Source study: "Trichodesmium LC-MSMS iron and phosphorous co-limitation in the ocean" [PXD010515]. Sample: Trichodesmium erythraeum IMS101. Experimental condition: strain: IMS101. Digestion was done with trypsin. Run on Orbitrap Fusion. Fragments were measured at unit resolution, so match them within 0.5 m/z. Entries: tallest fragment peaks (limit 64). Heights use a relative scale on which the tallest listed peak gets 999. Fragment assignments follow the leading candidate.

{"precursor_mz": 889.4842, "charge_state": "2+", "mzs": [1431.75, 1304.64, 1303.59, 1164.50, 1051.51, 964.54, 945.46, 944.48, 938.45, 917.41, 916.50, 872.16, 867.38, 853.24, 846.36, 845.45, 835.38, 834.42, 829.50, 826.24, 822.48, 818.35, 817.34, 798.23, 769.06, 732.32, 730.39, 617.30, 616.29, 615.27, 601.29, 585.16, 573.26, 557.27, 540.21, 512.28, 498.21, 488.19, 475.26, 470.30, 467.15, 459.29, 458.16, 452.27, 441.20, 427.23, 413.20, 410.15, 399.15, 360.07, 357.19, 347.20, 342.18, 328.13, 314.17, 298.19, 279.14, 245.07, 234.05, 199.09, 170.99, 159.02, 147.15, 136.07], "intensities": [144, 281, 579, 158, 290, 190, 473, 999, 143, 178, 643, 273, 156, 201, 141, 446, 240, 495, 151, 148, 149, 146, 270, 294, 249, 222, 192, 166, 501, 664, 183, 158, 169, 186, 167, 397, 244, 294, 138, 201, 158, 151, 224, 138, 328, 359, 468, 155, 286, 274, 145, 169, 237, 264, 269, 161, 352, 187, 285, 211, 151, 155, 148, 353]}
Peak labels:
mz,ion
147.15,y1 +K
234.05,y2 +S
347.20,y3 +L
475.26,y4 +Q
834.42,y7 +PFD
467.15,y8²⁺ +V
585.16,b5
732.32,b6 +F
845.45,b7 +L
944.48,b8 +V
1303.59,b11 +PFD
1431.75,b12 +Q
573.26,y5-NH3
817.34,y7-NH3
557.27,a5
818.35,y7-NH3 13C
835.38,y7 13C
846.36,b7 13C
945.46,b8 13C
1304.64,b11 13C
Potential peptides:
1. RSNQVFLVPFDQLSK (very strong, 99%)
Modifications: none
Chemical formula: C81H128N22O23
Calculated monoisotopic mass: 1776.9523 Da
Bond coverage: 8 of 14
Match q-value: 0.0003
Taxon: Trichodesmium erythraeum
Observed mass: 1776.954 Da
Residues the ladder does not order: R1-V5, P9-D11